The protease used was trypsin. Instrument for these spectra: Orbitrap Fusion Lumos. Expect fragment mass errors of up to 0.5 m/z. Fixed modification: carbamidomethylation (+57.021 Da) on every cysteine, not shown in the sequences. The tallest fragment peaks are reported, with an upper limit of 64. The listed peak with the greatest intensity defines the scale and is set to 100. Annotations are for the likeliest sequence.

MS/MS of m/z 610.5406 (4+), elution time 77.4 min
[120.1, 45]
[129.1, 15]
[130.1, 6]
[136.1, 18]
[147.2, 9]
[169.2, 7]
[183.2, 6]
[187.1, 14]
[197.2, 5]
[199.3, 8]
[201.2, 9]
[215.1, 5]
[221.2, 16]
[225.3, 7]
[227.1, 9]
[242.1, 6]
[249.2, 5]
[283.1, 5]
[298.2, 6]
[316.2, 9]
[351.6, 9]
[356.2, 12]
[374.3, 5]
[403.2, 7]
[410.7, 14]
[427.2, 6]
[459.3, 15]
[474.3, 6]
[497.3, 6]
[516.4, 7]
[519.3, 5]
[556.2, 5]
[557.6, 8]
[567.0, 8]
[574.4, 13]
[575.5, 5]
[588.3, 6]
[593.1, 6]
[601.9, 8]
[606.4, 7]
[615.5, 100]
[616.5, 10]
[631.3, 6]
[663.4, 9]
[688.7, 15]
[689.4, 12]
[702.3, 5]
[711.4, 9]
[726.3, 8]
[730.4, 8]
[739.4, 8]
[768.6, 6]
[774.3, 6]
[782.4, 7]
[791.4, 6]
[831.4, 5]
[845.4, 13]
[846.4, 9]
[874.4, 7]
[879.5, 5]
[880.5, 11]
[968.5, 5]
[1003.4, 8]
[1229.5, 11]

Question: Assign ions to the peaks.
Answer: {"147.2": "y1", "374.3": "y3", "574.4": "y5", "711.4": "y6", "874.4": "y7", "1003.4": "y8", "567.0": "y9^2+", "1229.5": "y10", "615.5": "y10^2+", "410.7": "y10^3+", "688.7": "y11^2+", "739.4": "y12^2+", "129.1": "b2", "242.1": "y2-H2O", "845.4": "b8-H2O", "774.3": "b14-H2O^2+", "356.2": "y6^2+ or y3-H2O", "730.4": "b7-H2O or y12-H2O^2+", "120.1": "immonium F", "136.1": "immonium Y", "575.5": "y5 iso1", "846.4": "b8-H2O iso1"}

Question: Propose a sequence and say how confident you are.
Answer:
* AGEEFTIDVTFPEEYHAENLK - almost certain, 99%

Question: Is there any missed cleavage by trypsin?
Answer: None.

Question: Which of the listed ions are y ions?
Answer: y1, y3, y5, y6, y7, y8, y9, y10, y11 and y12.

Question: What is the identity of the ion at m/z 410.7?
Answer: The signal at m/z 410.7 is annotated y10^3+: the last 10 residues (PEEYHAENLK), charge 3+.

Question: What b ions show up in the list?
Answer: b2.